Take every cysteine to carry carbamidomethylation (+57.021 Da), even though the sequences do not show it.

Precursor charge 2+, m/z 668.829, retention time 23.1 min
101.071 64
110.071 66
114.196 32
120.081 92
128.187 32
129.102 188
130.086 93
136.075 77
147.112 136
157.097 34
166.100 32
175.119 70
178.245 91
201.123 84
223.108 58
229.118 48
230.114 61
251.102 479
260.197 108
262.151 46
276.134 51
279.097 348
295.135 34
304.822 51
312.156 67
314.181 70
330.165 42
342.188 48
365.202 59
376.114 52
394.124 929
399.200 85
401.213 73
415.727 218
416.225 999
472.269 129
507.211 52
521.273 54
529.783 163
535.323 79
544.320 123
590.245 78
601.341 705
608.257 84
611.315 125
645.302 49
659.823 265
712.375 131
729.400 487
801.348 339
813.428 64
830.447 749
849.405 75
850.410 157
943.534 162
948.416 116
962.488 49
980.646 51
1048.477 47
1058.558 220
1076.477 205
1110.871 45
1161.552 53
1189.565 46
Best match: DYDLTQGKPGSR
Probability correct: 0.99
Modified residues: none
Molecular formula: C56H89N17O21
Calculated mass: 1335.6419 Da
Share of listed intensity explained: 75%
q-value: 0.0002
Measured neutral mass: 1335.643 Da
Annotation:
101.071 64 immonium Q
110.071 66 unknown
114.196 32 unknown
120.081 92 unknown
128.187 32 unknown
129.102 188 unknown
130.086 93 unknown
136.075 77 immonium Y
147.112 136 unknown
157.097 34 unknown
166.100 32 unknown
175.119 70 y1
178.245 91 unknown
201.123 84 int DL-CO
223.108 58 unknown
229.118 48 int DL
230.114 61 int TQ
251.102 479 a2
260.197 108 unknown
262.151 46 y2
276.134 51 unknown
279.097 348 b2
295.135 34 unknown
304.822 51 unknown
312.156 67 int DLT-H2O
314.181 70 int QGK
330.165 42 int DLT
342.188 48 unknown
365.202 59 y7++
376.114 52 b3-H2O
394.124 929 b3
399.200 85 y4-NH3
401.213 73 unknown
415.727 218 y8++
416.225 999 y4
472.269 129 y9++
507.211 52 b4
521.273 54 y10-NH3++
529.783 163 y10++
535.323 79 unknown
544.320 123 y5
590.245 78 b5-H2O
601.341 705 y6
608.257 84 b5
611.315 125 y11++
645.302 49 unknown
659.823 265 precursor-H2O++
712.375 131 y7-NH3
729.400 487 y7
801.348 339 unknown
813.428 64 y8-NH3
830.447 749 y8
849.405 75 unknown
850.410 157 unknown
943.534 162 y9
948.416 116 unknown
962.488 49 unknown
980.646 51 unknown
1048.477 47 unknown
1058.558 220 y10
1076.477 205 unknown
1110.871 45 unknown
1161.552 53 unknown
1189.565 46 unknown

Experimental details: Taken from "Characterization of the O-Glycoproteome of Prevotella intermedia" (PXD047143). Source organism: Prevotella intermedia ATCC 25611 = DSM 20706. Conditions of this sample: strain: ATCC 25611. Peptides were generated by digestion with trypsin. Mass spectrometer: Orbitrap Fusion Lumos. Fragmentation method: HCD.